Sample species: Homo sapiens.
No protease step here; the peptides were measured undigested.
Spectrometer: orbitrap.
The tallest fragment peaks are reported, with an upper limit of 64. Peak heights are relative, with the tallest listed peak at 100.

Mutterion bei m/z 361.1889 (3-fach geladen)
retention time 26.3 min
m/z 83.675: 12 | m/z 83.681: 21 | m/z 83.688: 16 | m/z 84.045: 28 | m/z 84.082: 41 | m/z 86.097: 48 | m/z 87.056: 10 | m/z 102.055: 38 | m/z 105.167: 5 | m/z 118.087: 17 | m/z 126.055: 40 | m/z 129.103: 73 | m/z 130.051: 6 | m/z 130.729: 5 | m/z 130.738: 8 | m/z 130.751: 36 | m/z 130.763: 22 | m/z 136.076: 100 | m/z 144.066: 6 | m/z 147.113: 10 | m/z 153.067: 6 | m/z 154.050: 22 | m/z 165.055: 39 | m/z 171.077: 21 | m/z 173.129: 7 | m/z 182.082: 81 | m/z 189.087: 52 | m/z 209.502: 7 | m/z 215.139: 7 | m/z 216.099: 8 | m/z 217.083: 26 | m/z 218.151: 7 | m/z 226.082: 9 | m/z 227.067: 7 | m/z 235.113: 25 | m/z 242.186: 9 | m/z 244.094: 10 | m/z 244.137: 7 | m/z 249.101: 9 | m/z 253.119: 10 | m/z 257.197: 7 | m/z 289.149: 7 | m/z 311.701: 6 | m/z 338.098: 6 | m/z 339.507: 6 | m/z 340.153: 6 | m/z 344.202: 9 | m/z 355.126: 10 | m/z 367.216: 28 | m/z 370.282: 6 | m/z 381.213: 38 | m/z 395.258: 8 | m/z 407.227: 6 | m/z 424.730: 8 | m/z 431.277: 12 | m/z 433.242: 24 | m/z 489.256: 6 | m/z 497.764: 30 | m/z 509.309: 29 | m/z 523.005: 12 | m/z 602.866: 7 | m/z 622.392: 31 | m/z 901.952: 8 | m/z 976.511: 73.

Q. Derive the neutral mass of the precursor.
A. Multiplying (m/z − 1.00728) by 3 gives a neutral mass of 1080.545 Da.

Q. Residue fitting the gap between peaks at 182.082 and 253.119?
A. The gap equals 71.037 and corresponds to alanine (A), which has a residue mass of 71.037.

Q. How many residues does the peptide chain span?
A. A total of 9 residues.

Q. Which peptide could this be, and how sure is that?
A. SENELKKAY
Assignment confidence: very high, 99%
Could also be: n/a

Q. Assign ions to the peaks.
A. 84.045 E-H2O immonium, 84.082 K-NH3 immonium, 86.097 L/I immonium, 87.056 N immonium, 102.055 E immonium, 136.076 Y immonium, 182.082 y1, 189.087 a2, 216.099 internal EN-CO, 217.083 b2, 226.082 internal EN-H2O, 242.186 internal LK, 244.094 internal EN, 253.119 y2, 257.197 internal KK, 311.701 y5(2+), 367.216 y6-H2O(2+), 370.282 internal LKK, 381.213 y3, 424.730 y7-NH3(2+), 433.242 y7(2+), 489.256 y8-NH3(2+), 497.764 y8(2+), 509.309 y4, 622.392 y5, 976.511 y8-H2O

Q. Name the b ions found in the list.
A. b2.

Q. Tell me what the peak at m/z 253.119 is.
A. What appears at m/z 253.119 is y2, namely the last 2 residues (AY), charge 1+.